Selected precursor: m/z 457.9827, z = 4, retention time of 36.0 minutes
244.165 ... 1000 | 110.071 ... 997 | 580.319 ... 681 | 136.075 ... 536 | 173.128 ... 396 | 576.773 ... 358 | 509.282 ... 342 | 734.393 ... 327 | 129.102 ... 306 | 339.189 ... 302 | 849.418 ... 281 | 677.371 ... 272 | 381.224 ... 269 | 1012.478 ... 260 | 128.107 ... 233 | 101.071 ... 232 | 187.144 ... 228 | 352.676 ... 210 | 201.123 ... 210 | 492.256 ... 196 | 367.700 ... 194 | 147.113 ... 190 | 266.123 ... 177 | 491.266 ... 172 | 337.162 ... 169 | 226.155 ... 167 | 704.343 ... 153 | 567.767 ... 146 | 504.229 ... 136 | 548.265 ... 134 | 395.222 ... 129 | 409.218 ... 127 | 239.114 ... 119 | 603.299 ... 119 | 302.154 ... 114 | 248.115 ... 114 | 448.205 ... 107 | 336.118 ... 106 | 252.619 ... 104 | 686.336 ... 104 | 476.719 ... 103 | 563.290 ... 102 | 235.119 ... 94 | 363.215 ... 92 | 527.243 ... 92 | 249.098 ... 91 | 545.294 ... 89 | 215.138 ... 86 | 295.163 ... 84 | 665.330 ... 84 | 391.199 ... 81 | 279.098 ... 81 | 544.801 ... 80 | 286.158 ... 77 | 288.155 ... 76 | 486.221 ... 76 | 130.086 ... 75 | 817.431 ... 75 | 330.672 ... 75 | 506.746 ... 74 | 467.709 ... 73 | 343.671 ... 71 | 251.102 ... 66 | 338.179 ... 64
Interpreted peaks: 147.113: y1 +K, 244.165: y2 +P, 381.224: y3 +H, 509.282: y4 +Q, 580.319: y5 +A, 677.371: y6 +P, 339.189: y6^2+, 734.393: y7 +G, 367.700: y7^2+, 849.418: y8 +D, 1012.478: y9 +Y, 506.746: y9^2+, 563.290: y10^2+ +I, 201.123: b2 +VT, 338.179: b3 +H, 409.218: b4 +A, 603.299: b6 +GH, 302.154: b6^2+, 704.343: b7 +T, 352.676: b7^2+, 817.431: b8 +I, 548.265: b10^2+ +YD, 576.773: b11^2+ +G, 129.102: y1-18, 130.086: y1-17, 226.155: y2-18, 363.215: y3-18, 492.256: y4-17, 686.336: b7-18, 343.671: b7-18^2+, 567.767: b11-18^2+, 173.128: a2, 187.144: internal TI-28, 215.138: internal TI, 235.119: internal HP, 239.114: internal TH, 251.102: internal YD-28, 266.123: internal QH, 279.098: internal YD, 336.118: internal YDG, 337.162: internal AQH, 101.071: Imm-Q, 110.071: Imm-H, 136.075: Imm-Y
Potential peptides:
  VTHAGHTIYDGPAQHPK - confident
Modifications: none | Formula: C81H121N25O24 | Explained intensity: 83% | Backbone bonds with an ion: 14 of 16 | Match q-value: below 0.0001 | Source protein: Fumarylacetoacetase-like C-terminal domain-containing protein (pRL110407, Q1M5X9) | Position in protein: 176-192 | Precursor neutral mass: 1827.902 Da | Order taken from the database: V1-T2, G5-H6

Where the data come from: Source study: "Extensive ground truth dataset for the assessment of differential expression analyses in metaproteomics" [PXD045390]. Digested with trypsin. MS instrument: Orbitrap Exploris 480 | fragmentation: HCD.